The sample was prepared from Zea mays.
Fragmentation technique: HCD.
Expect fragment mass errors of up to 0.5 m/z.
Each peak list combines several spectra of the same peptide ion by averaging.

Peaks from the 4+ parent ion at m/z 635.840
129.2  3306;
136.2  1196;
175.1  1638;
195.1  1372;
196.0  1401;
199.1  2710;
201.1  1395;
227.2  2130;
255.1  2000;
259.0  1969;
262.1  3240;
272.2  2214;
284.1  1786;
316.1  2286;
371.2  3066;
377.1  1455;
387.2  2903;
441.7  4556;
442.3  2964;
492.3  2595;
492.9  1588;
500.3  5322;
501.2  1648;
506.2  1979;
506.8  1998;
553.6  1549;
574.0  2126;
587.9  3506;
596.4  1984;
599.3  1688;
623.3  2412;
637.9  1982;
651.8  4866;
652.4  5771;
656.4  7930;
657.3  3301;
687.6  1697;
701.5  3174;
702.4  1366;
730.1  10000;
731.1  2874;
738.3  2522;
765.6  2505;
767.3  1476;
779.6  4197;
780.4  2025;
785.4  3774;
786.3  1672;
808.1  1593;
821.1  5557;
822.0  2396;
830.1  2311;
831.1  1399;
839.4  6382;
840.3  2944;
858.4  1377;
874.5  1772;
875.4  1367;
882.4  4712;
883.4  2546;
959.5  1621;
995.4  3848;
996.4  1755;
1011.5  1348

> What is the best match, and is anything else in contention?
1) LQERPHLHYQVGVTPEGVEVPR (confident, 99%)

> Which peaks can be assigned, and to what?
136.2 is Imm-Y, 175.1 is y1, 272.2 is y2, 371.2 is b3 or y3, 441.7 is y8^2, 492.3 is y9^2, 500.3 is y4, 501.2 is y4 13C, 506.2 is b8^2, 587.9 is b9^2, 599.3 is y5, 651.8 is b10^2, 656.4 is y6, 657.3 is y6 13C, 701.5 is b11^2, 730.1 is b12^2, 765.6 is y14^2, 767.3 is y20^3 or y7-H2O, 779.6 is b13^2, 785.4 is y7, 786.3 is y7 13C, 821.1 is b14-H2O^2, 830.1 is b14^2, 874.5 is b7, 882.4 is y8, 883.4 is y8 13C, 959.5 is y17^2, 1011.5 is b8